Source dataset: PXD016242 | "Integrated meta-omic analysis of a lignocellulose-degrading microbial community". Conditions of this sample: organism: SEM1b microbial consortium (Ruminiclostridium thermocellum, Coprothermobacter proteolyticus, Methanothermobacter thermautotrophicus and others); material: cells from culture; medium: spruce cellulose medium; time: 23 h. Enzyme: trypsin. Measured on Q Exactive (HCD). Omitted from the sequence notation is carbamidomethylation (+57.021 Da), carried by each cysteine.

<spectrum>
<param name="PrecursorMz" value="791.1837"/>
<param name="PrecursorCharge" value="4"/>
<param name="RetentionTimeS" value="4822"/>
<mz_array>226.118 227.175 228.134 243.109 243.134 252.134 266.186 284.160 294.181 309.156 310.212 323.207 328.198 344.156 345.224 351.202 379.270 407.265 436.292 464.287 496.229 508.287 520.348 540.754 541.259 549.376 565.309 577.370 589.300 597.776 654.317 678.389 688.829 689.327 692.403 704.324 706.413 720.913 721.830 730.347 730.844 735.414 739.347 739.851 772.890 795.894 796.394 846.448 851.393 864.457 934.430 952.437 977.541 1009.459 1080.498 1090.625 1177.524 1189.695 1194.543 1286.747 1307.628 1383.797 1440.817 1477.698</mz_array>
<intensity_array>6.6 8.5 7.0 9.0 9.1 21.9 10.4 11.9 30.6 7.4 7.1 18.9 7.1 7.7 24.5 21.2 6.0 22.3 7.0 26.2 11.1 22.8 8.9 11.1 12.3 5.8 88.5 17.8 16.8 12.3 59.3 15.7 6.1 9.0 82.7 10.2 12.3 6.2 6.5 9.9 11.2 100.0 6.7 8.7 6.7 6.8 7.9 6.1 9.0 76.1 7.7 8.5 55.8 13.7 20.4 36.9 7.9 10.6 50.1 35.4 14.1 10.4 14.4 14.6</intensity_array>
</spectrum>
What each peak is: y(3) +GLR at 345.224, y(4) +Y at 508.287, y(5) +G at 565.309, y(6) +L at 678.389, y(7) +G at 735.414, y(8) +E at 864.457, y(9) +L at 977.541, y(10) +L at 1090.625, y(11) +V at 1189.695, y(12) +P at 1286.747, y(13) +P at 1383.797, y(13)++ at 692.403, y(14) +G at 1440.817, y(14)++ at 720.913, b(5) at 589.300, b(6) +D at 704.324, b(7) +F at 851.393, b(8) +T at 952.437, b(9) +G at 1009.459, b(10) +A at 1080.498, b(11) +N at 1194.543, b(12) +L at 1307.628, y(3)-NH3 at 328.198, y(8)-H2O at 846.448, b(8)-H2O at 934.430, b(11)-NH3 at 1177.524, b(14)-H2O at 1477.698, PQ internal at 226.118, LL internal at 227.175, NL internal at 228.134, GAN internal at 243.109, LE internal at 243.134, GPP internal at 252.134, PPV internal at 294.181, PVL internal at 310.212, TGAN internal at 344.156, GPPV internal at 351.202, PPVL internal at 407.265, PPVLL internal at 520.348, PQTVD internal at 541.259
Best hit: YPQTVDFTGANLSTLLGPPVLLEGLGYGLR
Assignment confidence: almost certain, 98%
Competing matches: nothing close
Modified residues: none; Calculated monoisotopic mass: 3160.6809 Da; Error: +7.8 ppm; Matched intensity: 76%; Bonds covered: 20 of 29; Source protein: Methyl-coenzyme M reductase II subunit beta (mrtB, P21111); Protein's organism: Methanothermobacter thermautotrophicus; Precursor neutral mass: 3160.706 Da; Order not fixed by the main ion series: Y1-V5, S13-L16, G28-R30